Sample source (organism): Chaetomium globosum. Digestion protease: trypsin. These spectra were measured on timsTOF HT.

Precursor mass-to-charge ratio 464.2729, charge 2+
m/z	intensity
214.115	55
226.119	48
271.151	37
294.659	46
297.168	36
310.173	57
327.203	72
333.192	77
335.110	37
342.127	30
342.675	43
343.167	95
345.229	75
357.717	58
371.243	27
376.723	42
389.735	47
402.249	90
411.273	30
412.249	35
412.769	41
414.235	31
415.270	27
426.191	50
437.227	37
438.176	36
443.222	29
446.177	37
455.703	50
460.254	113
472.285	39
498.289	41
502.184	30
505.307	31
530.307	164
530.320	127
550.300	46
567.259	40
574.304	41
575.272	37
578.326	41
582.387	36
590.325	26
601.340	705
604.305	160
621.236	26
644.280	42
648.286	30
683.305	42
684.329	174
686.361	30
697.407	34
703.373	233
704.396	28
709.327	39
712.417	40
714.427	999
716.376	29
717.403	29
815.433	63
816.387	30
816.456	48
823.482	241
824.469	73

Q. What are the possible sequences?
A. NVIAQLNR (prob. 90%)

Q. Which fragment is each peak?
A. 214.115 (b2) | 271.151 (y2-H2O) | 310.173 (b3-NH3) | 327.203 (b3) | 357.717 (y6++) | 402.249 (y3) | 530.307 (y4) | 601.340 (y5) | 697.407 (y6-NH3) | 714.427 (y6)

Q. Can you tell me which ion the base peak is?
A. m/z 714.427: y6, the last 6 residues (IAQLNR), charge 1+.

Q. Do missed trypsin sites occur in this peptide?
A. No, none.

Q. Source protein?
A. Catalase (CHGG_02976, Q2H9X8), residues 502 to 509.